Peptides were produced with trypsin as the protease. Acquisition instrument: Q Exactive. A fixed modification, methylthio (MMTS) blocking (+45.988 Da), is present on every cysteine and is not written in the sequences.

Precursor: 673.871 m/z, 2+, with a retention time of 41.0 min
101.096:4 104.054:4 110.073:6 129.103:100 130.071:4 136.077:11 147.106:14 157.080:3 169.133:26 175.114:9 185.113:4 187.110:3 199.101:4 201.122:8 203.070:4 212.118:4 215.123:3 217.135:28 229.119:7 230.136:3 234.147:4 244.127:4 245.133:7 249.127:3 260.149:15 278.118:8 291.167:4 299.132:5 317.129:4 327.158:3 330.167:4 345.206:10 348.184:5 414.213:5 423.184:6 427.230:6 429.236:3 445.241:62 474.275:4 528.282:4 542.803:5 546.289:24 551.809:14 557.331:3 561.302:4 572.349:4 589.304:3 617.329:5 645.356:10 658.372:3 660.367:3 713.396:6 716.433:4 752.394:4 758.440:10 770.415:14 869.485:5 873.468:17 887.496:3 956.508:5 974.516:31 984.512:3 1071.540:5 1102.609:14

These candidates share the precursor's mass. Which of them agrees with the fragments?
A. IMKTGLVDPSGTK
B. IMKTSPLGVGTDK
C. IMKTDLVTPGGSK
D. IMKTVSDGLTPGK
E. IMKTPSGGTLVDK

Option C. Matched fragment ions of the b and y series: 7 for A, 9 for B, 15 for C, 9 for D and 8 for E.

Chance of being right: 0.99
Ions assigned: imm. M 104.054, y1-H2O 129.103, internal-VT 201.122, a2 217.135, internal-DL 229.119, y2 234.147, b2 245.133, y3 291.167, internal-TDL 330.167, y4 348.184, y5-H2O 427.230, internal-TDLV 429.236, y5 445.241, b4 474.275, y6-H2O 528.282, y11-H2O++ 542.803, y6 546.289, y11++ 551.809, b5 589.304, y12++ 617.329, y7 645.356, y8 758.440, y9 873.468, y10-H2O 956.508, y10 974.516, y11 1102.609